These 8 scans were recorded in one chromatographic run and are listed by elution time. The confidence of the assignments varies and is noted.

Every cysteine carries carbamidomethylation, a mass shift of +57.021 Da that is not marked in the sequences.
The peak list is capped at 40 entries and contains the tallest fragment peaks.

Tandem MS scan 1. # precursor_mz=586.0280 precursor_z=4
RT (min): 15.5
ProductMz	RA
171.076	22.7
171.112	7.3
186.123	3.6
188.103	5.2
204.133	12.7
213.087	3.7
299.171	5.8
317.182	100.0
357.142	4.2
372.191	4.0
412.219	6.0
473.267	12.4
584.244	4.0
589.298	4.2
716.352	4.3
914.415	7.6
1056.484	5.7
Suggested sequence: unassigned

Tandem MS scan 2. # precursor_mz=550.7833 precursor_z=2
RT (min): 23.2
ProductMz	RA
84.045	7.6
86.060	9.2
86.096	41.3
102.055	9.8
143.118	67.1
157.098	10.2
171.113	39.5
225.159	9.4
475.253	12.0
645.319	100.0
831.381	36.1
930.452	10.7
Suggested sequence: GLVQPGMDQR - tentative
Fragment assignments: a2 (143.118), imm L/I (86.096), b2 (171.113), y7 (831.381), y8 (930.452), imm Q-NH3 (84.045)

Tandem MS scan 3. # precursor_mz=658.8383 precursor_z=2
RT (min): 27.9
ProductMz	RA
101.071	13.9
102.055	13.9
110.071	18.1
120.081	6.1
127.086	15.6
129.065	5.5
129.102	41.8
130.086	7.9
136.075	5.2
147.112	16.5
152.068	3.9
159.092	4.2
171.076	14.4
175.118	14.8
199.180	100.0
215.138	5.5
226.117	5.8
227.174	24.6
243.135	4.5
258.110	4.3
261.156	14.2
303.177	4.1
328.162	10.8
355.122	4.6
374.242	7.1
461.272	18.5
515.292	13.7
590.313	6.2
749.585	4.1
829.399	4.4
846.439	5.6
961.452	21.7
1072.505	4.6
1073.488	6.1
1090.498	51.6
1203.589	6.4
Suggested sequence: IIEDQQESLNK - confident
Fragment assignments: a2 (199.180), y9 (1090.498), y1-H2O (129.102), b2 (227.174), y8 (961.452), y4 (461.272), y1 (147.112), y2 (261.156), imm E (102.055), imm Q (101.071), y1-NH3 (130.086), y3 (374.242), y10 (1203.589), y5 (590.313), y9-NH3 (1073.488), y7 (846.439), IE-CO internal (215.138), y9-H2O (1072.505), IE internal (243.135), y7-NH3 (829.399), QE internal (258.110)

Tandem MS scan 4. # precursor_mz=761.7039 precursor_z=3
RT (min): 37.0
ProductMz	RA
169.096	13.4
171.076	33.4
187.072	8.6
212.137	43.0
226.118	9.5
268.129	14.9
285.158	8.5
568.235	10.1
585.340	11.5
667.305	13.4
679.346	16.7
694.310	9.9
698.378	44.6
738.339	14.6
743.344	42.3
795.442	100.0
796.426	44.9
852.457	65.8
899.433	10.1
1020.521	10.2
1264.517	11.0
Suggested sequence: unidentified

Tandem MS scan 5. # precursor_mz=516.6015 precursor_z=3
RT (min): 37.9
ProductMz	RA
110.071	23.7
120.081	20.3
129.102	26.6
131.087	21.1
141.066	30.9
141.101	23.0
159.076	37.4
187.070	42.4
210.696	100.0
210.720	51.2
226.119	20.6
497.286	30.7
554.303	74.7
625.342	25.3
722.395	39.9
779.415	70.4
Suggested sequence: GEIGAVGNAGPAGPAGPR - fairly confident
Fragment assignments: y6 (554.303), y9 (779.415), b2 (187.070), y8 (722.395), a2 (159.076), y5 (497.286), y7 (625.342), AGP internal (226.119)

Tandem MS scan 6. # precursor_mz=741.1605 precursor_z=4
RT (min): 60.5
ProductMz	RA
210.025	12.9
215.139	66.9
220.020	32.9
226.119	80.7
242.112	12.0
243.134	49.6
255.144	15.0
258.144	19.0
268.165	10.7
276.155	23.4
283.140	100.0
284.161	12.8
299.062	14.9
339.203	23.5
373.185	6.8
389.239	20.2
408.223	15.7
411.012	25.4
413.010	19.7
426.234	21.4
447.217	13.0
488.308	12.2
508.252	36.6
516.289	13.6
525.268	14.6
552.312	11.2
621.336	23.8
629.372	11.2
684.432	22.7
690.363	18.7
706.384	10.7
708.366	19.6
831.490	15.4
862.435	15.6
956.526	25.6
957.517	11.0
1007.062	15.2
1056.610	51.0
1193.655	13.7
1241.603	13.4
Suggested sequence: LEPGQPQLSPGISTIHLHPQFPVVIEK - fairly confident
Fragment assignments: PGQ internal (283.140), a2 (215.139), y9 (1056.610), b2 (243.134), PGQPQ internal (508.252), PGQPQL internal (621.336), PQL internal (339.203), y2 (276.155), y6 (684.432), PQLS internal (426.234), y3 (389.239), y2-H2O (258.144), y7 (831.490), b5 (525.268), y10 (1193.655), y4 (488.308), SPG internal (242.112), PGI internal (268.165), PQF internal (373.185)

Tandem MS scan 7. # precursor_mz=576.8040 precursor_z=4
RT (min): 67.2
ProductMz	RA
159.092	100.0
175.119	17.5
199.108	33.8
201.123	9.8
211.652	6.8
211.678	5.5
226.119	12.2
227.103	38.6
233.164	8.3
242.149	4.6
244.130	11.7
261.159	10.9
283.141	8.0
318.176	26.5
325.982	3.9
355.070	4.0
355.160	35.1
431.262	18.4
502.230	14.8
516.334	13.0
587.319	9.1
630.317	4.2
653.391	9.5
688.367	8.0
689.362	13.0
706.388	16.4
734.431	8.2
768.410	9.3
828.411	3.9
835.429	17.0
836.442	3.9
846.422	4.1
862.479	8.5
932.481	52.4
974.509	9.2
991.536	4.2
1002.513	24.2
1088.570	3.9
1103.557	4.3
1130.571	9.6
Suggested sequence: RFLVHDSFWALPEQFLGNK - confident
Fragment assignments: imm W (159.092), y8 (932.481), PE internal (227.103), PEQ internal (355.160), PE-CO internal (199.108), y3 (318.176), b8 (1002.513), y4 (431.262), y7 (835.429), y6 (706.388), PEQF internal (502.230), y6-NH3 (689.362), b4 (516.334), y2-NH3 (244.130), y2 (261.159), b5 (653.391), b6 (768.410), b10^2+ (630.317)

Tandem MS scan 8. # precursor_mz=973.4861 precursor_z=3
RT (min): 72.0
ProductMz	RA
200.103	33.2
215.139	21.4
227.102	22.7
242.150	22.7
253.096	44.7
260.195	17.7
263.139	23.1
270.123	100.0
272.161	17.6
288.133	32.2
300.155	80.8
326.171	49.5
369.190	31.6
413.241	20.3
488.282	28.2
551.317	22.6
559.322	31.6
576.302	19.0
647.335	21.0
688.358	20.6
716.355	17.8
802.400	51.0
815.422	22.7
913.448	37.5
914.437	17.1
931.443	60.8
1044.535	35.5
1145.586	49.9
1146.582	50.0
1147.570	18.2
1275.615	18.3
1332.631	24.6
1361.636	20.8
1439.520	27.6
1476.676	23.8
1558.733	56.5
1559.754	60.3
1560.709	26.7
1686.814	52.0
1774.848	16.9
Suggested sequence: AVEIYASVAQLSPLDSETLENEANNIK - fairly confident
Fragment assignments: b3 (300.155), y8 (931.443), y15 (1686.814), y7 (802.400), y10 isotope (1146.582), y10 (1145.586), PLD internal (326.171), y8-H2O (913.448), y9 (1044.535), AQ internal (200.103), y5 (559.322), y4 (488.282), y13 (1476.676), b8-H2O (815.422), QL internal (242.150), TL internal (215.139), b6 (647.335), y12 (1361.636), y6 (688.358), b4 (413.241), b5 (576.302), b7-H2O (716.355), y2 (260.195), a3 (272.161), y8-NH3 (914.437)

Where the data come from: The sample analysed here came from Homo sapiens. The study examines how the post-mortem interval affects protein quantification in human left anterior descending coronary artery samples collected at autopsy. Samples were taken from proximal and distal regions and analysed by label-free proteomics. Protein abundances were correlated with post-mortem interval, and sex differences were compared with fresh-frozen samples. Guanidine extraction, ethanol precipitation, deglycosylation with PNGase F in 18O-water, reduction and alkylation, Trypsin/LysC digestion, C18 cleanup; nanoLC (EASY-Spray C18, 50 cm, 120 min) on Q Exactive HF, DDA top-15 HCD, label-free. Sample conditions: material: left anterior descending coronary artery, distal segment. Proteolysis was carried out with trypsin. Instrument used: Q Exactive HF. Fragmentation used: HCD.